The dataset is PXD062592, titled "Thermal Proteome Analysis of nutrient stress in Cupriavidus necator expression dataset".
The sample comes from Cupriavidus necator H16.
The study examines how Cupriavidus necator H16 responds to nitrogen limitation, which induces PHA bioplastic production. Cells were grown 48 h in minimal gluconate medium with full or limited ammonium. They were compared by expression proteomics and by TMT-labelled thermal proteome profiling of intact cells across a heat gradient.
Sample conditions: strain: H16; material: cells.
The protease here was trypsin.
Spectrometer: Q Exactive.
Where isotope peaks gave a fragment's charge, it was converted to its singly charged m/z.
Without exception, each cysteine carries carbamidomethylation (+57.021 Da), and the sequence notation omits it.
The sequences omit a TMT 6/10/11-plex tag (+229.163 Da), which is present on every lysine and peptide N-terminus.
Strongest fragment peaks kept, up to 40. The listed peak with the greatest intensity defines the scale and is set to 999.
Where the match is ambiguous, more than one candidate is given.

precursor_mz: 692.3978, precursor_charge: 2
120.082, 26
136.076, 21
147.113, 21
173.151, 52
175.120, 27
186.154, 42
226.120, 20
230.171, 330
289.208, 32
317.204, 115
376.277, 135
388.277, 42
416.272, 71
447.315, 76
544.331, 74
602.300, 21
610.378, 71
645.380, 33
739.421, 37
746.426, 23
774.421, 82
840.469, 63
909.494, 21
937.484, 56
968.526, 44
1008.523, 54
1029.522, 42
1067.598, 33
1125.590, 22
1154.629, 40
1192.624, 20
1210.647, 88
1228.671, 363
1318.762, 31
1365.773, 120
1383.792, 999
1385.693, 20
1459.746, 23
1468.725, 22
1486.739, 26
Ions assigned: 1383.792 [p]; 230.171 [tag ion]; 376.277 [y1]; 317.204 [b1]; 774.421 [b5]; 447.315 [y2]; 544.331 [b3]; 610.378 [y3]; 416.272 [b2]; 840.469 [y5]; 937.484 [b6]; 1008.523 [b7]; 968.526 [y6]; 388.277 [a2]; 739.421 [y4]; 1067.598 [y7]; 645.380 [b4]; 289.208 [a1]; 746.426 [a5]; 136.076 [Imm-Y]; 909.494 [a6]
Possible peptides:
1. SVQTEYAK [firm]
Modified residues: only the fixed ones
Calculated mass: 1382.7811 Da
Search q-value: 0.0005
Species: Cupriavidus necator
Neutral mass: 1382.781 Da